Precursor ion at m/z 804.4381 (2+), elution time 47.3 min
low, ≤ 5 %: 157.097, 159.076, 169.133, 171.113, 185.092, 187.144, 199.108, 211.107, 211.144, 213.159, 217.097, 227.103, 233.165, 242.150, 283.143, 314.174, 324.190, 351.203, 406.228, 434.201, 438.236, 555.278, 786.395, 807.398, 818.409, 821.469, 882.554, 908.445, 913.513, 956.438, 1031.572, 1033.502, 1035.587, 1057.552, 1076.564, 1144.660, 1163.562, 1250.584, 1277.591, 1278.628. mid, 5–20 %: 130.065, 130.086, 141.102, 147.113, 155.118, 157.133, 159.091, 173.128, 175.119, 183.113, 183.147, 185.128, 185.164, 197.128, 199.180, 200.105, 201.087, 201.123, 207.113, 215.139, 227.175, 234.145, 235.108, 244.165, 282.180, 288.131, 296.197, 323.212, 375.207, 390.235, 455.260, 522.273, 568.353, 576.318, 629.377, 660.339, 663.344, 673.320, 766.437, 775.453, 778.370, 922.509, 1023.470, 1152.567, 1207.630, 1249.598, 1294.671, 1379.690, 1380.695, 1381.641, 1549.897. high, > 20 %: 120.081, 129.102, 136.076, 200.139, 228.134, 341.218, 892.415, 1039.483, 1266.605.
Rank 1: ISLSGDLTSLVFMPK 0.99
Formula: C73H122N16O22S | Matched intensity: 21% | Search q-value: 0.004
Matched peaks: imm. F at 120.081, y1-H2O at 129.102, y1-NH3 at 130.086, y1 at 147.113, a2 at 173.128, b2-H2O at 183.113, b2 at 201.123, y2 at 244.165, b3-H2O at 296.197, y3 at 375.207, y4 at 522.273, b6-H2O at 555.278, y8 at 922.509, y9 at 1035.587, y11 at 1207.630, y12 at 1294.671

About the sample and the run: The protease used was trypsin. Note that the data were acquired on Q Exactive HF with HCD fragmentation.